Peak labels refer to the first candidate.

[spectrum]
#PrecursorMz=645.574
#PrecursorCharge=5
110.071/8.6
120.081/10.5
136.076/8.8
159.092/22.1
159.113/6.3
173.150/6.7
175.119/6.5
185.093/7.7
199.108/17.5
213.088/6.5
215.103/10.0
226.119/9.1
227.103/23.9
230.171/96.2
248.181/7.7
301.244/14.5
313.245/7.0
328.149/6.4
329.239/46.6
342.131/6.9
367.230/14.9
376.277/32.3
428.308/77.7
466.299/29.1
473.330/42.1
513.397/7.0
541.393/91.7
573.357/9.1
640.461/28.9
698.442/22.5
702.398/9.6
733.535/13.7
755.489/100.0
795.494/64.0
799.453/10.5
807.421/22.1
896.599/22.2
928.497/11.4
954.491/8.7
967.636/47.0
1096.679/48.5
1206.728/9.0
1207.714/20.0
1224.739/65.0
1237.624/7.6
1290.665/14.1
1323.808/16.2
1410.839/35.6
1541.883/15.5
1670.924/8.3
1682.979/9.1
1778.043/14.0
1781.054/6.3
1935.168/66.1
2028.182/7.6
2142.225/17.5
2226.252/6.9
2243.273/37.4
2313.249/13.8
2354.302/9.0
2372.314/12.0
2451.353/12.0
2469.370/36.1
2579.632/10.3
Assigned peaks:
| m/z | ion |
|---|---|
| 376.277 | y(1) |
| 733.535 | y(2) |
| 896.599 | y(3) |
| 967.636 | y(4) |
| 1096.679 | y(5) |
| 1224.739 | y(6) |
| 1323.808 | y(7) |
| 1410.839 | y(8) |
| 1541.883 | y(9) |
| 1670.924 | y(10) |
| 2028.182 | y(11) |
| 2142.225 | y(12) |
| 2243.273 | y(13) |
| 2372.314 | y(14) |
| 2469.370 | y(15) |
| 329.239 | b(1) |
| 428.308 | b(2) |
| 541.393 | b(3) |
| 640.461 | b(4) |
| 755.489 | b(5) |
| 1682.979 | b(11) |
| 1206.728 | y(6)-H2O |
| 1207.714 | y(6)-NH3 |
| 2226.252 | y(13)-NH3 |
| 2354.302 | y(14)-H2O |
| 2451.353 | y(15)-H2O |
| 301.244 | a(1) |
| 513.397 | a(3) |
| 185.093 | int DP-CO |
| 199.108 | int PE-CO |
| 213.088 | int DP |
| 215.103 | int VD |
| 227.103 | int PE |
| 328.149 | int PET |
| 342.131 | int DPE |
| 573.357 | int TNK(tmt) |
| 702.398 | int ETNK(tmt) |
| 799.453 | int PETNK(tmt) |
| 928.497 | int PETNK(tmt)E |
| 136.076 | imm. Y |
| 230.171 | tag ion |
Top hit: (tmt)-VVIVDPETNK(tmt)EMSVQEAYK(tmt)K(tmt)
Posterior probability: 0.99
Modifications: a TMT 6/10/11-plex tag on the N-terminus, a TMT 6/10/11-plex tag on K10, a TMT 6/10/11-plex tag on K19 and a TMT 6/10/11-plex tag on K20 | Elemental formula: C133[13C]16H247N29[15N]4O42S | Calculated mass: 3222.8345 Da | Matched intensity: 72% | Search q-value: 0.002 | Residues whose order the peaks leave open: none

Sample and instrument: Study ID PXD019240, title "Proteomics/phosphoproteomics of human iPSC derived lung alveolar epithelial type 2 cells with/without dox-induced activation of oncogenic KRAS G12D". The sample was prepared from Homo sapiens. The sample: strain: iPSC line with NKX2-1 GFP and SFTPC tdTomato reporters; material: iPSC-derived alveolar epithelial type 2 cells; genotype: doxycycline-inducible KRAS G12D in AAVS1; extract: whole proteome; tmt mix: doxycycline vs vehicle. The protease used was trypsin. Spectrometer: Q Exactive HF-X. Fragment peaks have been charge-reduced to 1+ wherever their charge could be determined.